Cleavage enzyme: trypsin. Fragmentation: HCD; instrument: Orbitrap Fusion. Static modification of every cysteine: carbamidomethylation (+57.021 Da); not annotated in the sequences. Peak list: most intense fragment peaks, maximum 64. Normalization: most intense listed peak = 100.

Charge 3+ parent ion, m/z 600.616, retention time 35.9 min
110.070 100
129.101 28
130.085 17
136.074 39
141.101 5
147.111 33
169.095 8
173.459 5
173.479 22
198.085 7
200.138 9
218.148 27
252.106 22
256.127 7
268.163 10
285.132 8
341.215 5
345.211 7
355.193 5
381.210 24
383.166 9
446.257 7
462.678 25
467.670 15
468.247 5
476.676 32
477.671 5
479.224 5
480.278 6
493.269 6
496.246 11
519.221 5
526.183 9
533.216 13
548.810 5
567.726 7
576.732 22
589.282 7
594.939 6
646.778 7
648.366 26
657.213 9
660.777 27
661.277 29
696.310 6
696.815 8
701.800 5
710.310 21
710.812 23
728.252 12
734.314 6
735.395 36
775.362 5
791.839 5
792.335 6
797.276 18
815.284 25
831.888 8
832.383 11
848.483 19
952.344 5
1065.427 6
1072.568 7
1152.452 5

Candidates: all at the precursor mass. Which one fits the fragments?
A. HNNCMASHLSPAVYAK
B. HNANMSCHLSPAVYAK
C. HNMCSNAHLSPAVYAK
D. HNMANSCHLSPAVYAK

HNNCMASHLSPAVYAK, candidate A. Matched b and y ion counts: 24 for A, 20 for B, 20 for C and 20 for D.

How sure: 0.99
Identified fragments: 110.070 = Imm-H | 136.074 = Imm-Y | 735.395 = y(7) | 147.111 = y(1) | 476.676 = b(8)(2+) | 661.277 = b(12)(2+) 13C | 129.101 = y(1)-18 | 218.148 = y(2) | 660.777 = b(12)(2+) | 648.366 = y(6) | 815.284 = b(7) | 381.210 = y(3) | 710.812 = b(13)(2+) 13C | 252.106 = b(2) | 576.732 = b(10)(2+) | 710.310 = b(13)(2+) | 848.483 = y(8) | 797.276 = b(7)-18 | 130.085 = y(1)-17 | 467.670 = b(8)-18(2+) | 533.216 = b(9)(2+) | 728.252 = b(6) | 832.383 = y(15)(2+) 13C | 268.163 = PAV internal | 526.183 = b(4) | 657.213 = b(5) | 200.138 = y(2)-18 | 169.095 = PA internal | 831.888 = y(15)(2+) | 256.127 = SPA internal | 567.726 = b(10)-18(2+) | 1072.568 = y(10) | 792.335 = b(14)(2+) 13C | 493.269 = y(9)(2+) | 480.278 = y(4) | 594.939 = precursor-17(3+) | 1065.427 = b(9) | 791.839 = b(14)(2+) | 355.193 = SPAV internal | 701.800 = b(13)-17(2+) | 1152.452 = b(10) | 141.101 = PA-28 internal | 952.344 = b(8)